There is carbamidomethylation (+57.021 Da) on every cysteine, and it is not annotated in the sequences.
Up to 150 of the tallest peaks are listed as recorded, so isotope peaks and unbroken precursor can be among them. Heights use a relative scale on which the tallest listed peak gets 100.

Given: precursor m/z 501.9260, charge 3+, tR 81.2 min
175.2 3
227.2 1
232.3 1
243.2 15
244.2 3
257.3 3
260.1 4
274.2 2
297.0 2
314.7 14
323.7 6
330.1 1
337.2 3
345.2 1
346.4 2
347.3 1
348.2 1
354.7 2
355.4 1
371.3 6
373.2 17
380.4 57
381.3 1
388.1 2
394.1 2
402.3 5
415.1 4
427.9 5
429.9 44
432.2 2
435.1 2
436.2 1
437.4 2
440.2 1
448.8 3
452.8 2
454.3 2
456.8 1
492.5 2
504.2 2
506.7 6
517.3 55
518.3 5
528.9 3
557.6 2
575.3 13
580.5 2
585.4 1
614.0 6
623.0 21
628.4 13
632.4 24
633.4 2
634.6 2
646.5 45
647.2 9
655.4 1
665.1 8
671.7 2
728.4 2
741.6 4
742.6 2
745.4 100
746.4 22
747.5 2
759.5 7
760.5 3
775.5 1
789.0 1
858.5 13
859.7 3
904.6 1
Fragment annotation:
175.2  y1 +R
274.2  y2 +V
402.3  y4 +GA
517.3  y5 +N[Deamidated]
646.5  y6 +E
323.7  y6^2
759.5  y7 +L
380.4  y7^2
623.0  y12^2
260.1  b2 +VC
504.2  b4 +PF
575.3  b5 +A
632.4  b6 +G
745.4  b7 +I
373.2  b7^2
858.5  b8 +L
429.9  b8^2
628.4  y6-18
371.3  y7-18^2
243.2  b2-17
518.3  y5 iso1
633.4  b6 iso1
746.4  b7 iso1
760.5  y7 iso1
Best candidate: VCPFAGILEN[Deamidated]GAVR
Assignment confidence: 90%
Mods: deamidation on N10
Elemental formula: C66H106N18O20S
Monoisotopic mass: 1502.7551 Da
Protein: Beta-2-glycoprotein 1 (APOH, P02749)
Taxon: Homo sapiens

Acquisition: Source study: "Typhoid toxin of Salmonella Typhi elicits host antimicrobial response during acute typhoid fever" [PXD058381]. The sample derives from Homo sapiens. The sample: material: blood plasma, immunodepleted of 14 abundant proteins. Cleavage enzyme: trypsin. Fragment spectra were generated by CID and measured on LTQ Orbitrap Elite. The fragment scans are low resolution (about ±0.5 m/z).